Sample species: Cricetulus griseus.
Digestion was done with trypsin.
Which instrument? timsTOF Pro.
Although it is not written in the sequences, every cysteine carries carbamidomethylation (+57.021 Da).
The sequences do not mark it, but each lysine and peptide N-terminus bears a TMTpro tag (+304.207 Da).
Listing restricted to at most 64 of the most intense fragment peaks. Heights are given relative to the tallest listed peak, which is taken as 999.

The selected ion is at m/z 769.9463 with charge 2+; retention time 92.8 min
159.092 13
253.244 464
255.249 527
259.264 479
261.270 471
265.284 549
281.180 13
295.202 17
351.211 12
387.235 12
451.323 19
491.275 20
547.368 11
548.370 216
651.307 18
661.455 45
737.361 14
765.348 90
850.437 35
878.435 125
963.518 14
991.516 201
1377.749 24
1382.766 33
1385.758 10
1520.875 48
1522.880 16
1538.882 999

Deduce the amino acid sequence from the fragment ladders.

Charge 2+ and m/z 769.9463 put the neutral mass of the precursor at 1537.878 Da.

y-ion ladder, read starting at the C-terminus, from H2O plus a proton (19.018):
y1 451.323: +432.305 = K(+304.21)
y2 548.370: +97.047 = P
y3 661.455: +113.085 = L/I
Between the last y ion and the whole peptide (MH+): 877.43 = a gap (residues unknown)

Beginning at a proton (1.007), read the b ions from the N-terminus:
b 491.275: +490.268 = a mass that would fit W, or A + D, or E + G, after taking off the terminal +304.21
b 651.307: +160.032 = C(+57.02)
b 765.348: +114.041 = N
b 878.435: +113.087 = L/I
b 991.516: +113.081 = L/I
Between the last b ion and the whole peptide (MH+ - H2O): 529.36 = a mass that would fit K(+304.21) + P

What the steps support is {490.268}CNLLPK; they leave the rest open. Any L could be I.

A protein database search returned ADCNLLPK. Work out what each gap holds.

[+304.2071]-AD accounts for the 490.268 gap (calc. 490.271).
Calculated mass 1537.878 Da; observed 1537.878 Da.

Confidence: 99%
Fragment matches: 1538.88 prec; 548.37 y2; 991.52 b6; 878.44 b5; 765.35 b4; 661.46 y3; 850.44 a5; 491.28 b2; 451.32 y1; 651.31 b3; 963.52 a6